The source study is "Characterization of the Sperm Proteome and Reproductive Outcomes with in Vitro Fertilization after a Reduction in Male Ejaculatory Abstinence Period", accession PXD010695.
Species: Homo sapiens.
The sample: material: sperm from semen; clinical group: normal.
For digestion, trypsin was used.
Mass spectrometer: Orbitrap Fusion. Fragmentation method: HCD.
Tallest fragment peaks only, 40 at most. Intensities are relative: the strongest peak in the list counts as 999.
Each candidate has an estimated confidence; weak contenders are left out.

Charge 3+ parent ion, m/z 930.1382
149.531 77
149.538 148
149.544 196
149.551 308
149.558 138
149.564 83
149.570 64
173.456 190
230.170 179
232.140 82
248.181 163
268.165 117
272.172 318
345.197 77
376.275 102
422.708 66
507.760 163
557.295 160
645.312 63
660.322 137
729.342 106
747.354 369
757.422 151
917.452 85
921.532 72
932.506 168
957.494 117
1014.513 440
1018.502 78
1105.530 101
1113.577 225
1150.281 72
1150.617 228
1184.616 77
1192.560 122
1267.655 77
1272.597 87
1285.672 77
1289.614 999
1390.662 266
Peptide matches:
* [TMT6plex]-DPSMSPLGVATLTPSSTC[Carbamidomethyl]PSLVEGR | secure, 99%
Theoretical neutral mass: 2787.3986 Da
Mass error: -2.1 ppm
Intensity explained: 60%
Cleavages seen: 16 of 24
Precursor neutral mass: 2787.393 Da
Residues the ladder does not order: P2-M4, P6-L7, P19-E23, G24-R25
Fragment assignments:
149.531 77 unassigned
149.538 148 unassigned
149.544 196 unassigned
149.551 308 unassigned
149.558 138 unassigned
149.564 83 unassigned
149.570 64 unassigned
173.456 190 unassigned
230.170 179 intact tag
232.140 82 y2
248.181 163 unassigned
268.165 117 PLG internal
272.172 318 unassigned
345.197 77 b1
376.275 102 unassigned
422.708 66 unassigned
507.760 163 unassigned
557.295 160 unassigned
645.312 63 y12^2
660.322 137 b4
729.342 106 b5-H2O
747.354 369 b5
757.422 151 y7
917.452 85 y8
921.532 72 unassigned
932.506 168 unassigned
957.494 117 b7
1014.513 440 b8
1018.502 78 y9
1105.530 101 y10
1113.577 225 b9
1150.281 72 unassigned
1150.617 228 unassigned
1184.616 77 b10
1192.560 122 y11
1267.655 77 b11-H2O
1272.597 87 y12-NH3
1285.672 77 b11
1289.614 999 y12
1390.662 266 y13